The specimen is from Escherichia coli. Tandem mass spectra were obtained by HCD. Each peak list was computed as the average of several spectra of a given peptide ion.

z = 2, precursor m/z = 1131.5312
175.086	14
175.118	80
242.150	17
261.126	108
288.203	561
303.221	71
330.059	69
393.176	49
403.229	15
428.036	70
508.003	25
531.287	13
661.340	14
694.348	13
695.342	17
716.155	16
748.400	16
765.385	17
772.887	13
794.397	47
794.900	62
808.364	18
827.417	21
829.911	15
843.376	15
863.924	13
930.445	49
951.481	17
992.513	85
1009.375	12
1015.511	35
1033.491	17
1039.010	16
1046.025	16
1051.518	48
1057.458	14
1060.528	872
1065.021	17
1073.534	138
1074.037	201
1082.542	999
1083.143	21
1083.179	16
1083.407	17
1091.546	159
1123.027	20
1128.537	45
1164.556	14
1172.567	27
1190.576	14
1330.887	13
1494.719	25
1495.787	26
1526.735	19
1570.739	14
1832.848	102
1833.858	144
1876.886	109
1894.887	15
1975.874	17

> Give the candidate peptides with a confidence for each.
#1 YTQIAPTS[+79.9663]RGDVQAYQDIR, 85%
#2 YTQIAPT[+79.9663]SRGDVQAYQDIR, 10%
The site of the modification is ambiguous.

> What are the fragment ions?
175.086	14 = n/a
175.118	80 = y1
242.150	17 = int QI
261.126	108 = n/a
288.203	561 = y2
303.221	71 = n/a
330.059	69 = n/a
393.176	49 = b3
403.229	15 = y3
428.036	70 = n/a
508.003	25 = n/a
531.287	13 = y4
661.340	14 = n/a
694.348	13 = y5
695.342	17 = y12-H3PO4++
716.155	16 = n/a
748.400	16 = n/a
765.385	17 = y6
772.887	13 = n/a
794.397	47 = y14-H3PO4++
794.900	62 = y14-H3PO4++ 13C
808.364	18 = n/a
827.417	21 = n/a
829.911	15 = y15-H3PO4++
843.376	15 = y14++
863.924	13 = n/a
930.445	49 = n/a
951.481	17 = n/a
992.513	85 = y8
1009.375	12 = n/a
1015.511	35 = n/a
1033.491	17 = n/a
1039.010	16 = n/a
1046.025	16 = n/a
1051.518	48 = n/a
1057.458	14 = n/a
1060.528	872 = n/a
1065.021	17 = n/a
1073.534	138 = n/a
1074.037	201 = n/a
1082.542	999 = precursor-H3PO4++
1083.143	21 = n/a
1083.179	16 = n/a
1083.407	17 = n/a
1091.546	159 = n/a
1123.027	20 = n/a
1128.537	45 = n/a
1164.556	14 = y10
1172.567	27 = b11-H3PO4
1190.576	14 = n/a
1330.887	13 = n/a
1494.719	25 = n/a
1495.787	26 = n/a
1526.735	19 = n/a
1570.739	14 = n/a
1832.848	102 = n/a
1833.858	144 = n/a
1876.886	109 = b17-H3PO4
1894.887	15 = n/a
1975.874	17 = n/a

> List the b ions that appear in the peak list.
b3.

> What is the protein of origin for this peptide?
Trehalose-6-phosphate synthase (otsA, P31677), residues 293 to 311.